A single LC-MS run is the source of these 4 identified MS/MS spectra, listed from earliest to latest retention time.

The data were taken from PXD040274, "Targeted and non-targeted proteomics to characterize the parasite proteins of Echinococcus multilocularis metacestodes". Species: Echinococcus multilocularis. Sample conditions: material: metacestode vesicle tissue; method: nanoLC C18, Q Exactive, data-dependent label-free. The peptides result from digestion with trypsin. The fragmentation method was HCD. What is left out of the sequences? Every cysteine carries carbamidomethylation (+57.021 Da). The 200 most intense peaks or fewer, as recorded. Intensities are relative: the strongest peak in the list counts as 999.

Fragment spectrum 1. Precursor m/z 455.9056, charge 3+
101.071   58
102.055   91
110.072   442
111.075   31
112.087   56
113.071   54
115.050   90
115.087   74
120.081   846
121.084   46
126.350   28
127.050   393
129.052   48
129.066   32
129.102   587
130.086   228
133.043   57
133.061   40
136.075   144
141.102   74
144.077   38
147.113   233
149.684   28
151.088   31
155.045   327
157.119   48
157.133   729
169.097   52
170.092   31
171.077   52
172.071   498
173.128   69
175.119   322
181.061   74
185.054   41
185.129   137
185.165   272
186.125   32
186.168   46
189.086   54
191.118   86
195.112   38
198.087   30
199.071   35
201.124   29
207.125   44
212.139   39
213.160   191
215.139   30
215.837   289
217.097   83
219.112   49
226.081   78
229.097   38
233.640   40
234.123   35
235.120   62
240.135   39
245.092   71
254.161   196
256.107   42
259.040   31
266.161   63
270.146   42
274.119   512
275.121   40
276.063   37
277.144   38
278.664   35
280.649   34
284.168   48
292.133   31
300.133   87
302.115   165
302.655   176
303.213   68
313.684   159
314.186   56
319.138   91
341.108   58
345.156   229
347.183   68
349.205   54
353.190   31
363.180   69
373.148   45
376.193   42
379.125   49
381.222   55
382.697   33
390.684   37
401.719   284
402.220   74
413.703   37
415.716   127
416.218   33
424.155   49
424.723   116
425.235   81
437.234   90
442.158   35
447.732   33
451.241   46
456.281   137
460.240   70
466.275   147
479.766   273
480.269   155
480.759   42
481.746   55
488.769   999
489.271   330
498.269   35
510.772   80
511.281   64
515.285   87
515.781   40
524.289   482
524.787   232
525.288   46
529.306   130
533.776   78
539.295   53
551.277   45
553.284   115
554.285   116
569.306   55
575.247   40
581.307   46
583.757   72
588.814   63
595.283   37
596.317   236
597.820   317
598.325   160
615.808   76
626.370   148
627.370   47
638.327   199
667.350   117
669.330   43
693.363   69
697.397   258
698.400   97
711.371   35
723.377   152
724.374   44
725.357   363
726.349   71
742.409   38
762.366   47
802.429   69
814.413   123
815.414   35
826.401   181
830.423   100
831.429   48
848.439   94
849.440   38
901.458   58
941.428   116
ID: GNFAPRPSTGPHK, 0.99
Calculated monoisotopic mass: 1364.6949 Da; Explained intensity: 40%; Backbone bonds with an ion: 8 of 12; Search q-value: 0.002; Specificity: one end was not made by the enzyme
Fragment annotation:
| m/z | ion |
|---|---|
| 110.07 | imm. H |
| 111.08 | imm. H iso1 |
| 112.09 | imm. R-NH3 |
| 120.08 | imm. F |
| 121.08 | imm. F iso1 |
| 129.10 | y(1)-H2O |
| 130.09 | y(1)-NH3 |
| 144.08 | a(2) |
| 147.11 | y(1) |
| 155.05 | b(2)-NH3 |
| 172.07 | b(2) |
| 191.12 | y(3)^2 |
| 266.16 | y(2)-H2O |
| 270.15 | y(5)^2 |
| 284.17 | y(2) |
| 302.12 | b(3)-NH3 |
| 319.14 | b(3) |
| 353.19 | y(7)-H2O^2 |
| 373.15 | b(4)-NH3 |
| 381.22 | y(3) |
| 479.77 | y(9)-H2O^2 |
| 480.27 | y(9)-H2O^2 iso1 |
| 488.77 | y(9)^2 |
| 489.27 | y(9)^2 iso1 |
| 515.29 | y(10)-H2O^2 |
| 515.78 | y(10)-H2O^2 iso1 |
| 524.29 | y(10)^2 |
| 524.79 | y(10)^2 iso1 |
| 525.29 | y(10)^2 iso2 |
| 539.30 | y(5) |
| 588.81 | y(11)-H2O^2 |
| 596.32 | int PRPSTG |
| 597.82 | y(11)^2 |
| 598.33 | y(11)^2 iso1 |
| 723.38 | y(7) |
| 724.37 | y(7) iso1 |

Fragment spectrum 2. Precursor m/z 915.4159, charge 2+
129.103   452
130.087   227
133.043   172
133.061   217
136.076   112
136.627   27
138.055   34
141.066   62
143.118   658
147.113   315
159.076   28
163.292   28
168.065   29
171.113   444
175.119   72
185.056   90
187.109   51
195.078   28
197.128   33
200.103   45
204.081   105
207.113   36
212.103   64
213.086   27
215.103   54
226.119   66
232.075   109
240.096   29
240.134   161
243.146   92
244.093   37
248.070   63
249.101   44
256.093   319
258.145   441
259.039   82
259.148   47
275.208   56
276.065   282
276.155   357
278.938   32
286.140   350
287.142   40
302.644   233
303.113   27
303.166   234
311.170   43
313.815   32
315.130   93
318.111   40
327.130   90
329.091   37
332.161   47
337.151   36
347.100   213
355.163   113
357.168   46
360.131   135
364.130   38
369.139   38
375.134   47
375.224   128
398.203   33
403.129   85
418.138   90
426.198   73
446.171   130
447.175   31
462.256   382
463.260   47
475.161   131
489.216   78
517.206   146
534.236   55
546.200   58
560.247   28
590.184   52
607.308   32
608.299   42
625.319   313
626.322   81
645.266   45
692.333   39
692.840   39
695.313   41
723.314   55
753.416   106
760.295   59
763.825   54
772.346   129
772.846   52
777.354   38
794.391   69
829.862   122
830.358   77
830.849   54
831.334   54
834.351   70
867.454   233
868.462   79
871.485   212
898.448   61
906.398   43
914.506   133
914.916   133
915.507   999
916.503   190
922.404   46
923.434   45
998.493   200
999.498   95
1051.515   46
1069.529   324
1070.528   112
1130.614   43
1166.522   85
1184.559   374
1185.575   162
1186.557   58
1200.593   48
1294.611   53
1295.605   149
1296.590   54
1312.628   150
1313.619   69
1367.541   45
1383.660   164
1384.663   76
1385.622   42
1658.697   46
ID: AVDCAQDAMNKYSVEK with an M+1 precursor, 0.99
Calculated monoisotopic mass: 1827.8131 Da; Explained intensity: 63%; Backbone bonds with an ion: 14 of 15; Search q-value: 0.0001
Fragment annotation:
| m/z | ion |
|---|---|
| 129.10 | y(1)-H2O |
| 130.09 | y(1)-NH3 |
| 133.04 | imm. C(cam) |
| 136.08 | imm. Y |
| 143.12 | a(2) |
| 147.11 | y(1) |
| 171.11 | b(2) |
| 187.11 | int SV |
| 200.10 | int AQ |
| 204.08 | int CA-CO |
| 215.10 | int VD |
| 232.08 | int CA |
| 243.15 | int NK |
| 244.09 | int QD |
| 248.07 | int DC-CO |
| 258.15 | a(3) |
| 259.15 | a(3) iso1 |
| 276.07 | int DC |
| 276.16 | y(2) |
| 286.14 | b(3) |
| 287.14 | b(3) iso1 |
| 315.13 | int AQD |
| 318.11 | int DAM |
| 347.10 | int DCA |
| 360.13 | int CAQ |
| 375.13 | int VDC |
| 375.22 | y(3) |
| 446.17 | b(4) |
| 447.18 | b(4) iso1 |
| 462.26 | y(4) |
| 463.26 | y(4) iso1 |
| 475.16 | int DCAQ |
| 489.22 | a(5) |
| 517.21 | b(5) |
| 607.31 | y(5)-H2O |
| 608.30 | y(5)-NH3 |
| 625.32 | y(5) |
| 626.32 | y(5) iso1 |
| 645.27 | b(6) |
| 692.33 | y(12)^2 |
| 692.84 | y(12)^2 iso1 |
| 753.42 | y(6) |
| 760.30 | b(7) |
| 763.83 | y(13)-NH3^2 |
| 772.35 | y(13)^2 |
| 772.85 | y(13)^2 iso1 |
| 829.86 | y(14)^2 |
| 830.36 | y(14)^2 iso1 |
| 831.33 | b(8) |
| 867.45 | y(7) |
| 868.46 | y(7) iso1 |
| 906.40 | parent-NH3^2 |
| 914.92 | parent^2 |
| 998.49 | y(8) |
| 999.50 | y(8) iso1 |
| 1051.52 | y(9)-H2O |
| 1069.53 | y(9) |
| 1070.53 | y(9) iso1 |
| 1184.56 | y(10) |
| 1294.61 | y(11)-H2O |
| 1295.61 | y(11)-NH3 |
| 1312.63 | y(11) |
| 1383.66 | y(12) |
| 1384.66 | y(12) iso1 |
| 1658.70 | y(14) |

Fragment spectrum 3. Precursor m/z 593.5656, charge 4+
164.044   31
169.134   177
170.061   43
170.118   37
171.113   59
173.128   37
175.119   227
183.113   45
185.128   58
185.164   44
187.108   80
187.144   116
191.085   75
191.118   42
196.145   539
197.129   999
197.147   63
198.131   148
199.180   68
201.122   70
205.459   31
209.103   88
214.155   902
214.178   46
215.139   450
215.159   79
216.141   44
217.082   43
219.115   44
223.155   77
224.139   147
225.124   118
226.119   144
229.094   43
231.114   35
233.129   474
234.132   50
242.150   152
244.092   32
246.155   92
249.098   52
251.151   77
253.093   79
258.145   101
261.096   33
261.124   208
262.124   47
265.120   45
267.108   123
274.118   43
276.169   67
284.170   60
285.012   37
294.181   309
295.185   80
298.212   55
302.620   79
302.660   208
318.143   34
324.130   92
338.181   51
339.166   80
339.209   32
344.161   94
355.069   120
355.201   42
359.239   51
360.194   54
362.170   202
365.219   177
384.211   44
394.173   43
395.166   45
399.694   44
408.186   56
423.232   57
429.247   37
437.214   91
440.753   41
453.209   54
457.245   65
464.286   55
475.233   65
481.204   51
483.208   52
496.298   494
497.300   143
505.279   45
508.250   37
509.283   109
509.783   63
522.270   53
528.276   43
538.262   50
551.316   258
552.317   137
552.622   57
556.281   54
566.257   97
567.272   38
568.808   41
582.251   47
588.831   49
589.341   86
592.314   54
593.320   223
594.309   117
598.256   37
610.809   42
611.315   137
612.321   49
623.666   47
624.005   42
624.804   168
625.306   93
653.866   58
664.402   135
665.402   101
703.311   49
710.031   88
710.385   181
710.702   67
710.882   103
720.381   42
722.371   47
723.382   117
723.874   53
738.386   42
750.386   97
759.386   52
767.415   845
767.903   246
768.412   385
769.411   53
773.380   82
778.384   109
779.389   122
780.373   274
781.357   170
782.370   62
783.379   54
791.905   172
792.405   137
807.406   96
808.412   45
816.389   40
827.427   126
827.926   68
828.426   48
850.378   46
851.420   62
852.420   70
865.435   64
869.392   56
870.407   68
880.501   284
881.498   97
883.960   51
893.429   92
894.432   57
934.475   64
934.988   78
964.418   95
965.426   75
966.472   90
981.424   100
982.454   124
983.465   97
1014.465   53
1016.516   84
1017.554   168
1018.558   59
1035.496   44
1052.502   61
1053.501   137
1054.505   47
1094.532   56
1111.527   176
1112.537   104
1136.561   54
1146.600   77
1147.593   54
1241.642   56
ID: QIPYTLAHDAIEHIGVDHLAR with an M+2 precursor, 0.99
Calculated monoisotopic mass: 2368.2288 Da; Explained intensity: 32%; Backbone bonds with an ion: 14 of 20; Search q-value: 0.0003
Fragment annotation:
| m/z | ion |
|---|---|
| 175.12 | y(1) |
| 214.16 | a(2) |
| 215.16 | a(2) iso1 |
| 224.14 | b(2)-H2O |
| 225.12 | b(2)-NH3 |
| 242.15 | b(2) |
| 246.16 | y(2) |
| 324.13 | int AHD |
| 344.16 | int PYT-H2O |
| 359.24 | y(3) |
| 362.17 | int PYT |
| 384.21 | y(7)^2 |
| 395.17 | int AHDA |
| 423.23 | int TLAH |
| 437.21 | int LAHD |
| 440.75 | y(8)^2 |
| 496.30 | y(4) |
| 497.30 | y(4) iso1 |
| 509.28 | y(9)^2 |
| 509.78 | y(9)^2 iso1 |
| 528.28 | y(14)^3 |
| 710.03 | y(19)^3 |
| 710.39 | y(6) |
| 723.38 | y(13)^2 |
| 750.39 | y(7)-NH3 |
| 767.42 | y(7) |
| 768.41 | y(7) iso1 |
| 769.41 | y(7) iso2 |
| 791.91 | y(14)^2 |
| 792.41 | y(14)^2 iso1 |
| 827.43 | y(15)^2 |
| 827.93 | y(15)^2 iso1 |
| 828.43 | y(15)^2 iso2 |
| 880.50 | y(8) |
| 881.50 | y(8) iso1 |
| 883.96 | y(16)^2 |
| 1017.55 | y(9) |
| 1018.56 | y(9) iso1 |
| 1146.60 | y(10) |

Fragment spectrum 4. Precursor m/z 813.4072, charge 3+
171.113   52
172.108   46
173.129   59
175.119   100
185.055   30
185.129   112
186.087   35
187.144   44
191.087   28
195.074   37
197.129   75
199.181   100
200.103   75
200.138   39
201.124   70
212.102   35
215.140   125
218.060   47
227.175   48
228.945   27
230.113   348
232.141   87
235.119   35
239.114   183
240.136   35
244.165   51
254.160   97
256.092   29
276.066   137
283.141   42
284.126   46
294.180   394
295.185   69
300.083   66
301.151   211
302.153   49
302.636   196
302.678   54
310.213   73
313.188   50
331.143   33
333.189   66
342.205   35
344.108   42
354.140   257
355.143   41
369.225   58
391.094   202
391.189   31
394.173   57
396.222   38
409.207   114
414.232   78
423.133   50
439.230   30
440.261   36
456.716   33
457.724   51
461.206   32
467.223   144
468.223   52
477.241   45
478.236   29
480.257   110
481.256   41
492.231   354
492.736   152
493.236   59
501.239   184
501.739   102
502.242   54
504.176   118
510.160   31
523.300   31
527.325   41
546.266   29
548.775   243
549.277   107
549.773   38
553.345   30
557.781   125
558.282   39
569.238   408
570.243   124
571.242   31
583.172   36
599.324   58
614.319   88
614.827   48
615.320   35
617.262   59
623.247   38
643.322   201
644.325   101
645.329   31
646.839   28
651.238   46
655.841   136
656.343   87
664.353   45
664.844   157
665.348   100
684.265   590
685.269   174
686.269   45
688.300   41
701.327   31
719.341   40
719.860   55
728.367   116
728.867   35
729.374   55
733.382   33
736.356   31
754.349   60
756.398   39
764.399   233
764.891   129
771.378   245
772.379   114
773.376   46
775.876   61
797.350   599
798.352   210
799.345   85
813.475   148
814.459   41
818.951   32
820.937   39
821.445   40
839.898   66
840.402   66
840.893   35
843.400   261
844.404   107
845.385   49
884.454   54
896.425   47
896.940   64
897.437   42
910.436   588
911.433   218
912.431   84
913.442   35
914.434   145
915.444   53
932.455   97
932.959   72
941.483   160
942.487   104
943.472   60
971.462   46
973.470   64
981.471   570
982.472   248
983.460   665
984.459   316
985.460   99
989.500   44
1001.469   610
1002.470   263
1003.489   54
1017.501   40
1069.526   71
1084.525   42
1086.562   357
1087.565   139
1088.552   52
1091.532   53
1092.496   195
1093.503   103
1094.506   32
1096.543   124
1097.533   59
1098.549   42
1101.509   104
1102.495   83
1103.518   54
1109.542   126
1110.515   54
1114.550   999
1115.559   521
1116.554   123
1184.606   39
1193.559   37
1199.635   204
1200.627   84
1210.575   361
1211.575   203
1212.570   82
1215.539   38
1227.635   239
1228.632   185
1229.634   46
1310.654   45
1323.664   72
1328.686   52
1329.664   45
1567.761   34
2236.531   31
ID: RPPTFEDASLITQALLDCDFK with an M+1 precursor, 0.99
Calculated monoisotopic mass: 2436.1995 Da; Explained intensity: 72%; Backbone bonds with an ion: 16 of 20; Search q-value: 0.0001
Fragment annotation:
| m/z | ion |
|---|---|
| 172.11 | int QA-CO |
| 173.13 | int SL-CO |
| 185.13 | int AL |
| 187.14 | int IT-CO |
| 197.13 | int IT-H2O |
| 199.18 | int LI-CO |
| 200.10 | int QA |
| 201.12 | int SL |
| 212.10 | int TQ-H2O |
| 215.14 | int IT |
| 227.18 | int LI |
| 230.11 | int TQ |
| 254.16 | b(2) |
| 276.07 | int DC |
| 283.14 | int TQA-H2O |
| 294.18 | y(2) |
| 295.19 | y(2) iso1 |
| 301.15 | int TQA |
| 302.15 | int TQA iso1 |
| 313.19 | int QAL |
| 391.09 | int DCD |
| 409.21 | y(3) |
| 414.23 | int ITQA |
| 423.13 | int CDF |
| 457.72 | b(8)^2 |
| 492.23 | b(9)-H2O^2 |
| 492.74 | b(9)-H2O^2 iso1 |
| 493.24 | b(9)-H2O^2 iso2 |
| 501.24 | b(9)^2 |
| 501.74 | b(9)^2 iso1 |
| 502.24 | b(9)^2 iso2 |
| 504.18 | int LDCD |
| 546.27 | y(9)-H2O^2 |
| 548.78 | b(10)-H2O^2 |
| 549.28 | b(10)-H2O^2 iso1 |
| 557.78 | b(10)^2 |
| 558.28 | b(10)^2 iso1 |
| 569.24 | y(4) |
| 570.24 | y(4) iso1 |
| 571.24 | y(4) iso2 |
| 599.32 | b(5) |
| 614.32 | b(11)^2 |
| 614.83 | b(11)^2 iso1 |
| 655.84 | b(12)-H2O^2 |
| 656.34 | b(12)-H2O^2 iso1 |
| 664.84 | b(12)^2 |
| 665.35 | b(12)^2 iso1 |
| 684.27 | y(5) |
| 685.27 | y(5) iso1 |
| 686.27 | y(5) iso2 |
| 719.86 | b(13)-H2O^2 |
| 728.37 | b(6) |
| 729.37 | b(6) iso1 |
| 764.40 | b(14)^2 |
| 797.35 | y(6) |
| 798.35 | y(6) iso1 |
| 820.94 | b(15)^2 |
| 821.45 | b(15)^2 iso1 |
| 843.40 | b(7) |
| 844.40 | b(7) iso1 |
| 896.43 | b(8)-H2O |
| 910.44 | y(7) |
| 911.43 | y(7) iso1 |
| 912.43 | y(7) iso2 |
| 913.44 | y(7) iso3 |
| 914.43 | b(8) |
| 915.44 | b(8) iso1 |
| 973.47 | a(9) |
| 981.47 | y(8) |
| 982.47 | y(8) iso1 |
| 983.46 | b(9)-H2O |
| 984.46 | b(9)-H2O iso1 |
| 985.46 | b(9)-H2O iso2 |
| 1001.47 | b(9) |
| 1002.47 | b(9) iso1 |
| 1086.56 | a(10) |
| 1087.57 | a(10) iso1 |
| 1092.50 | y(9)-NH3 |
| 1093.50 | y(9)-NH3 iso1 |
| 1094.51 | y(9)-NH3 iso2 |
| 1096.54 | b(10)-H2O |
| 1097.53 | b(10)-NH3 |
| 1109.54 | y(9) |
| 1114.55 | b(10) |
| 1115.56 | b(10) iso1 |
| 1116.55 | b(10) iso2 |
| 1193.56 | y(10)-NH3 |
| 1199.64 | a(11) |
| 1210.58 | y(10) |
| 1211.58 | y(10) iso1 |
| 1212.57 | y(10) iso2 |
| 1227.64 | b(11) |
| 1228.63 | b(11) iso1 |
| 1229.63 | b(11) iso2 |
| 1323.66 | y(11) |
| 1328.69 | b(12) |